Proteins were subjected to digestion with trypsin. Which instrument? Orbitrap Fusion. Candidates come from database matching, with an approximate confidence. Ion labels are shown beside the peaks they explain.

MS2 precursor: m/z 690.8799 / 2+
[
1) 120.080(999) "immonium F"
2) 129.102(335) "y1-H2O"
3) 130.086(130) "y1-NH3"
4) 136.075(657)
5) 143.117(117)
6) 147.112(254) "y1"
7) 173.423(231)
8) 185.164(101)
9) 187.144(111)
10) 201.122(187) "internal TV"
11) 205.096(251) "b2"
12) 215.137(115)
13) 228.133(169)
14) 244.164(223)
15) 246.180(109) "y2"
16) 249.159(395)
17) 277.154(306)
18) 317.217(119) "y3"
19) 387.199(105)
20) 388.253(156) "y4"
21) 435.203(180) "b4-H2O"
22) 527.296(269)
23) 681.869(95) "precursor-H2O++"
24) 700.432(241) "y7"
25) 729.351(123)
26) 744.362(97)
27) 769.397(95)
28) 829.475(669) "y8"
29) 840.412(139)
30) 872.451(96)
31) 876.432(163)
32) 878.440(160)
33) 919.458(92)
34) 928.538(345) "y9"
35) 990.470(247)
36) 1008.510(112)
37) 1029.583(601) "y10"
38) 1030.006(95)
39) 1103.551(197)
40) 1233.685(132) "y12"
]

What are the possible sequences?
1. FGFTVENVVAAVK - 99%

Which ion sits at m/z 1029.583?
Identity of m/z 1029.583: y10 - the last 10 residues (TVENVVAAVK), charge 1+.

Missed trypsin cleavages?
The peptide contains none.

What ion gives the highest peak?
m/z 120.080 is due to immonium F, that is, the immonium ion of phenylalanine.